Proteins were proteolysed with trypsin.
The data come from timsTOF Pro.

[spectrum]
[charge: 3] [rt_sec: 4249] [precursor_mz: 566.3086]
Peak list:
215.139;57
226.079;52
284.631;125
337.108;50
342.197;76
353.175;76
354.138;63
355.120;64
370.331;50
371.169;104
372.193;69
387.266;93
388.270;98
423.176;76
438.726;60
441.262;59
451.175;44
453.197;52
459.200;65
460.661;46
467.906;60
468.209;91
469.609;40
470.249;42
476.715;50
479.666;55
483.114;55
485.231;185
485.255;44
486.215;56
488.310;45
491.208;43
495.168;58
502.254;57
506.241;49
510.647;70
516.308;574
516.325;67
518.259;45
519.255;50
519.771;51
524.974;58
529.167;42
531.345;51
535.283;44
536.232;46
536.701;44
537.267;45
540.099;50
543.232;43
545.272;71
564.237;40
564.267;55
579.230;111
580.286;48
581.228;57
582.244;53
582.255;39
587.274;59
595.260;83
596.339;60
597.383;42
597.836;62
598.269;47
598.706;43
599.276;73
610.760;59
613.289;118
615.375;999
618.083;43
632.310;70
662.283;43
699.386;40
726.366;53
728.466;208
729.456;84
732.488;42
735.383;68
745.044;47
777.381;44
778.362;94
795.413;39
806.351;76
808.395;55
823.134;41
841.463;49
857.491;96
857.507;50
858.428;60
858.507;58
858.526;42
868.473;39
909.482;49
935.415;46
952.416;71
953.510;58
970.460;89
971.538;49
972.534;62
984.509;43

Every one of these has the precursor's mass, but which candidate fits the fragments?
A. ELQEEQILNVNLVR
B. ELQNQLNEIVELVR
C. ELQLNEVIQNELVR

Option B, ELQNQLNEIVELVR. Per candidate, the matched b and y ions number 1 for A, 9 for B and 2 for C.

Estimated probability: 99%
Fragment assignments:
y5	615.375
y4	516.308
y6	728.466
b4	485.231
b5	613.289
y3	387.266
b4-NH3	468.209
int EIV	342.197
b3-H2O	353.175
b8-NH3	952.416
y10-H2O 2+	597.836
int VELV	441.262
a2	215.139
b6	726.366
y7	857.507
y8	971.538